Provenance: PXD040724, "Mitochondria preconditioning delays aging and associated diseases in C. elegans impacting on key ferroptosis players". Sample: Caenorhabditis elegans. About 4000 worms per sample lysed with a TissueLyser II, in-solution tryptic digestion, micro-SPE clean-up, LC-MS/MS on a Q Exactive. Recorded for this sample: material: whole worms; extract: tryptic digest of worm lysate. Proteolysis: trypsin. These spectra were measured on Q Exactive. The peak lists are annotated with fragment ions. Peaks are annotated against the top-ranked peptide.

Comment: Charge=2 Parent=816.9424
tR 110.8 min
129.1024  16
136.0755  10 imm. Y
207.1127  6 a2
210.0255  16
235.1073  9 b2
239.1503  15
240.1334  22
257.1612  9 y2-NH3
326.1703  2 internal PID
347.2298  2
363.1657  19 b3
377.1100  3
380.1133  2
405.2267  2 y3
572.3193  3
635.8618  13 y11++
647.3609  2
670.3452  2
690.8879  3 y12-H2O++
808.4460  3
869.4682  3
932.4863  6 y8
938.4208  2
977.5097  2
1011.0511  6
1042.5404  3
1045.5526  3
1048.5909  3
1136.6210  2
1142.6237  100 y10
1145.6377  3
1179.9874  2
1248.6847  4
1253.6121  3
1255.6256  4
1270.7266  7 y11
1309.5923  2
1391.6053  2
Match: YAQKPIDAVIEMVR, near certain
Modifications: none
Molecular formula: C73H121N19O21S
Monoisotopic mass: 1631.8705 Da
Matched intensity: 59%
Bonds covered: 5 of 13
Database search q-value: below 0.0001
Protein's organism: Caenorhabditis elegans
Measured neutral mass: 1631.870 Da